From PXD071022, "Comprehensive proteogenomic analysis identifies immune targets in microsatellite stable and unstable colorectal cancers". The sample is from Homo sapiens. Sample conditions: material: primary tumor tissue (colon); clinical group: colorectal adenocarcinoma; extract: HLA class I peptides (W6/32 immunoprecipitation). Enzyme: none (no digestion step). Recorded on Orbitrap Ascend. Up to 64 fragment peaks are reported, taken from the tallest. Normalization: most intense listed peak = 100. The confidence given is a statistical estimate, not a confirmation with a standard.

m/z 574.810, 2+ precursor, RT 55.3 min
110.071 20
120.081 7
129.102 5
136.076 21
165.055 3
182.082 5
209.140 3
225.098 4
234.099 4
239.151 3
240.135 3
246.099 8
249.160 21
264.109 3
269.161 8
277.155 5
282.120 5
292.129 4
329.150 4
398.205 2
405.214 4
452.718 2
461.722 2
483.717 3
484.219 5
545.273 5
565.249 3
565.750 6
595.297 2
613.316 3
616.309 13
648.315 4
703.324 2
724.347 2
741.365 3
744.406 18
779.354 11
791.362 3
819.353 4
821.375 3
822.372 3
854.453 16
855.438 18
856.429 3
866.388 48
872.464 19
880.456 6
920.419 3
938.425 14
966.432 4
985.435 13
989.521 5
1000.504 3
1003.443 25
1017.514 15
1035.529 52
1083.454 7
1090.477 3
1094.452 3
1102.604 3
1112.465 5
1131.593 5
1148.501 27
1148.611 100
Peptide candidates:
* IYQKAFEHL (confidence 99%)
Mods: none; Calculated mass: 1147.6026 Da; Backbone bonds with an ion: 8 of 8; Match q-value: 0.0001; Protein match: BBSome complex member BBS4 (BBS4, Q96RK4); Position in protein: 217-225; Residues the ladder does not order: none
Interpreted peaks: imm H = 110.071, imm F = 120.081, imm Y = 136.076, a2 = 249.160, y2 = 269.161, b2 = 277.155, int YQ = 292.129, y3 = 398.205, b3 = 405.214, y4 = 545.273, y5 = 616.309, y6 = 744.406, y7-H2O = 854.453, y7-NH3 = 855.438, y7 = 872.464, b7 = 880.456, a8 = 989.521, b8 = 1017.514, y8 = 1035.529, parent = 1148.611
Apparently also in the isolation window: GSHSMRYFY/2 at m/z 574.25, with y1 = 182.082, b3 = 282.120, y2 = 329.150, y4 = 648.315, y5 = 779.354, b7 = 819.353, y6 = 866.388, b8 = 966.432, y7 = 1003.443, y8 = 1090.477